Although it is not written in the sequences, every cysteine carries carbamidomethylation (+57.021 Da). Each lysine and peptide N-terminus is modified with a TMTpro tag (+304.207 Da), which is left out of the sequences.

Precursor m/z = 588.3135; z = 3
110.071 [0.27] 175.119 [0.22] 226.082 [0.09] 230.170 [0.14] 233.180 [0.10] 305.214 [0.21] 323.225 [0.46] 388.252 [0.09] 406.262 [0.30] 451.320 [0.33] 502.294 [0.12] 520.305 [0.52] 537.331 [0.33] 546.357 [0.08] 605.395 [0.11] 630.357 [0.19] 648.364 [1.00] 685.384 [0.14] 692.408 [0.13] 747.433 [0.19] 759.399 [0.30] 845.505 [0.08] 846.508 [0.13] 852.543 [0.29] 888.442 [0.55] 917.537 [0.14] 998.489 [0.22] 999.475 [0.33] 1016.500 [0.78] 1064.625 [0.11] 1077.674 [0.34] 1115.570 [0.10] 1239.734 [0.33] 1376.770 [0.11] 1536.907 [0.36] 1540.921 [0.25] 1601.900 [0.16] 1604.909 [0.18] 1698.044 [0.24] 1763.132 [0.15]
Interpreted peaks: 175.119: y1, 305.214: cleaved tag, 406.262: b1, 502.294: b2-H2O, 520.305: b2, 630.357: y5, 648.364: b3, 747.433: b4, 759.399: y6, 888.442: y7, 998.489: y8-H2O, 999.475: y8-NH3, 1016.500: y8, 1115.570: y9
Leading candidate: TNQVQEENEVLR, almost certain
Formula: C67[13C]7H124N20[15N]2O27 | Intensity explained: 49% | From protein: WD repeat-containing protein 91 (Wdr91, B2RYI0) | Position in protein: 185-196 | Species: Rattus norvegicus | Observed mass: 1761.919 Da

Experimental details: Species of origin: Rattus norvegicus. Conditions of this sample: material: hippocampus; time: aged (70 weeks old at start); tmt mix: ethanol gavage and water gavage rats; fraction: 7. Proteins were digested with trypsin. Tandem mass spectra were obtained on Q Exactive HF.